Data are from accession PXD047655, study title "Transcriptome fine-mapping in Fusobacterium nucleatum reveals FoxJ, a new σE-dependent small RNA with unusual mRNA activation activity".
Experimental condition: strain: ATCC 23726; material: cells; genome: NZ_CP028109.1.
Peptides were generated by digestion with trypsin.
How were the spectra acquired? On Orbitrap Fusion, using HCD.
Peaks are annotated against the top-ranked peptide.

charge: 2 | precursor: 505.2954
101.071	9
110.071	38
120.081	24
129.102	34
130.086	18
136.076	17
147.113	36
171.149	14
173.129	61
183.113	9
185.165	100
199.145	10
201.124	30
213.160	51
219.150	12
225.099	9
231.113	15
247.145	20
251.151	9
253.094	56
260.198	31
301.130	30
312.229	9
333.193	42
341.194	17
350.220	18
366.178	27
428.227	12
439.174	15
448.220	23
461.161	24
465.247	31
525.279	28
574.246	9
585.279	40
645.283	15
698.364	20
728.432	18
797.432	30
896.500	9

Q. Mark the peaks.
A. 147.113 = y1 +K; 333.193 = y2 +W; 448.220 = y3 +D; 585.279 = y4 +H; 698.364 = y5 +I; 797.432 = y6 +V; 896.500 = y7 +V; 213.160 = b2 +IV; 312.229 = b3 +V; 129.102 = y1-H2O; 130.086 = y1-NH3; 185.165 = a2; 171.149 = int(VV-CO); 199.145 = int(VV); 225.099 = int(HD-CO); 251.151 = int(IH); 253.094 = int(HD); 350.220 = int(VIH); 366.178 = int(IHD); 439.174 = int(HDW); 465.247 = int(VIHD); 110.071 = imm(H)

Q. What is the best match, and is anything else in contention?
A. IVVIHDWK 99%
Probably mixed in: YHC[Carbamidomethyl]LAIDLPSHGK/3 at m/z 504.25, with 301.130 = b2; 341.194 = y3; 428.227 = y4; 461.161 = b3; 525.279 = y5; 574.246 = b4; 645.283 = b5